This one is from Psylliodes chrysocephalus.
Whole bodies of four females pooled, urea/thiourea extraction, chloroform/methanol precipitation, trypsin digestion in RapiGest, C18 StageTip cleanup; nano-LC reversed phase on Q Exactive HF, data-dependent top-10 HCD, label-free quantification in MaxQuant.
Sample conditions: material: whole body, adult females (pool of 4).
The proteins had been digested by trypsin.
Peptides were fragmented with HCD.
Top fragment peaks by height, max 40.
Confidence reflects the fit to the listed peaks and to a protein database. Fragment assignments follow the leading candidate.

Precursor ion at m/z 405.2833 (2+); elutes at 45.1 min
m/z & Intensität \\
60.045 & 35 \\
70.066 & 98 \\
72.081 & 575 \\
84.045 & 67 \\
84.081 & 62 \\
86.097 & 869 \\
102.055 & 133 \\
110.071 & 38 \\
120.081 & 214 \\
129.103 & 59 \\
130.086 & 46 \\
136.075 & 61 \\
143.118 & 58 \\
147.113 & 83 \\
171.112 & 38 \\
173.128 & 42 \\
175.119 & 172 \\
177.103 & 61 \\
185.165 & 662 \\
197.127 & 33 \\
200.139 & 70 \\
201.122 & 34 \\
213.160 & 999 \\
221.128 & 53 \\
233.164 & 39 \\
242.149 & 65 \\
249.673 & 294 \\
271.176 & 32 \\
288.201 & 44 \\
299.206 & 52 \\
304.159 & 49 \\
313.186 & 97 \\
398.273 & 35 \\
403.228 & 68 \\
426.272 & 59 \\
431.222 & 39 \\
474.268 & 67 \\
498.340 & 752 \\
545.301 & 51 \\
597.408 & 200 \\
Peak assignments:
m/z 175.119: y1
m/z 288.201: y2
m/z 498.340: y4
m/z 249.673: y4²⁺
m/z 597.408: y5
m/z 299.206: y5²⁺
m/z 213.160: b2
m/z 271.176: y2-NH3
m/z 185.165: a2
m/z 197.127: int. VP
m/z 70.066: immonium P
m/z 72.081: immonium V
m/z 86.097: immonium L/I
Match: VLVPILR
Conf.: 90%
Modifications: none | Molecular formula: C39H72N10O8 | Explained intensity: 73% | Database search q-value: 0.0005 | Protein: Glucose-fructose oxidoreductase domain-containing protein 1 (PSYICH_LOCUS5100, A0A9P0G6W3) | Species: Psylliodes chrysocephalus | Precursor neutral mass: 808.552 Da | Order not shown by the fragments: V1-L2, P4-I5